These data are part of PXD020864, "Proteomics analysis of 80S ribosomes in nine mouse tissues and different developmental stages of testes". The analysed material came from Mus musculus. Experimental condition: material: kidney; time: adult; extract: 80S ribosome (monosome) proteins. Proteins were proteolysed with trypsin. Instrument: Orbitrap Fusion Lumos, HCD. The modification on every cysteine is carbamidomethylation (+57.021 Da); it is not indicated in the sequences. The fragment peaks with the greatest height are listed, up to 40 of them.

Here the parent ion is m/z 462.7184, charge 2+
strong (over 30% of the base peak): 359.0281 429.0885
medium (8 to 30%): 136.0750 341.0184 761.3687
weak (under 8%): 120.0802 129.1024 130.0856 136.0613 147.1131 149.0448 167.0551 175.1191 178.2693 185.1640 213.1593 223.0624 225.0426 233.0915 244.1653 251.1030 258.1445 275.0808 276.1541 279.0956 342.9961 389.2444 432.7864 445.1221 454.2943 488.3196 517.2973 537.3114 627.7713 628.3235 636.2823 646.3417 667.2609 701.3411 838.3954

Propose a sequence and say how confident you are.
{"YDEGAIEK": "confident"}

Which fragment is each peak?
y_1-H2O at 129.1024 | y_1-NH3 at 130.0856 | imm(Y) at 136.0750 | y_1 at 147.1131 | a_2 at 251.1030 | y_2-H2O at 258.1445 | y_2 at 276.1541 | b_2 at 279.0956 | y_3 at 389.2444 | y_5 at 517.2973 | y_6-H2O at 628.3235 | y_6 at 646.3417 | y_7 at 761.3687

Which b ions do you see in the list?
b2.

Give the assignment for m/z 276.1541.
The ion y_2 accounts for m/z 276.1541: the last 2 residues (EK), charge 1+.

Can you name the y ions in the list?
y1, y2, y3, y5, y6 and y7.

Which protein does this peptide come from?
Succinyl-CoA:glutarate CoA-transferase (Sugct, Q7TNE1), residues 416 to 423.